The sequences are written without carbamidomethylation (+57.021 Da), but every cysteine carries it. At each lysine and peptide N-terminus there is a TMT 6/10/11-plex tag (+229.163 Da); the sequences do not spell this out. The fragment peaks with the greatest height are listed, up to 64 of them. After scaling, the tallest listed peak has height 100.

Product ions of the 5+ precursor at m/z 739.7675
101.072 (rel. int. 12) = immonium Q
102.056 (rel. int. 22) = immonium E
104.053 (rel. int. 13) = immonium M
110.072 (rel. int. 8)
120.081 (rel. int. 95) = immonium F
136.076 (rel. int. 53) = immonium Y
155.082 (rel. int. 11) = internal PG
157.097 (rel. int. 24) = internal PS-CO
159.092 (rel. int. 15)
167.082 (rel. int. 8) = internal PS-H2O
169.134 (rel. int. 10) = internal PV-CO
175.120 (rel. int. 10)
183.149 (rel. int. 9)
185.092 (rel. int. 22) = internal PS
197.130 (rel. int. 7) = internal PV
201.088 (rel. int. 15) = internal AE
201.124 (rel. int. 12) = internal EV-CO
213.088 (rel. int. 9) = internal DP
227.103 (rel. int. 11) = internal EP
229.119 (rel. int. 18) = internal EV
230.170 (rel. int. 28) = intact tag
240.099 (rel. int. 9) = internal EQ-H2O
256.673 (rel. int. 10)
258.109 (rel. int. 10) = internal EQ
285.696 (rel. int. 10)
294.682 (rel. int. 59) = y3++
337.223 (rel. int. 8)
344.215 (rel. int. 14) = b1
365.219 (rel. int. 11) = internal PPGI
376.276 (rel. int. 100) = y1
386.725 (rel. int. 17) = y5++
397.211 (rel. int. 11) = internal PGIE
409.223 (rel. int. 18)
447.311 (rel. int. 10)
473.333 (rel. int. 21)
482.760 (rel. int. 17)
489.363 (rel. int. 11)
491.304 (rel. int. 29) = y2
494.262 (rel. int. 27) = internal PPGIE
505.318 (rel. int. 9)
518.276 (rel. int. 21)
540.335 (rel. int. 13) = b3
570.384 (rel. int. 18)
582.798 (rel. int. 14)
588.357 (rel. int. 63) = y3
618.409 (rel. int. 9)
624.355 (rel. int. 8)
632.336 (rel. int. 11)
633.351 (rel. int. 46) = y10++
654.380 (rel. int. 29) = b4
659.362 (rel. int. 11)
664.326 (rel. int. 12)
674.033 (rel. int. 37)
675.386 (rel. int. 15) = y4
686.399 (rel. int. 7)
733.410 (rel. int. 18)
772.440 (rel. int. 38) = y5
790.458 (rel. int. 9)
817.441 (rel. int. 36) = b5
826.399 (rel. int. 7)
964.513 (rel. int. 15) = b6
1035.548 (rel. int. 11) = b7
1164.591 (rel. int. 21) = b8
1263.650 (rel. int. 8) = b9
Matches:
1. NPVNYFAEVEQMAFDPSNM[+15.9949]PPGIEPSPDK (prob. 0.75)
2. NPVNYFAEVEQM[+15.9949]AFDPSNMPPGIEPSPDK (prob. 0.15)
Protein's organism: Mus musculus

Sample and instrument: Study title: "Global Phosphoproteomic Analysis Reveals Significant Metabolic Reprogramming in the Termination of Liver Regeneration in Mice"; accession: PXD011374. Sample: Mus musculus. Proteins were proteolysed with trypsin. Spectra were recorded on Q Exactive Plus using HCD fragmentation.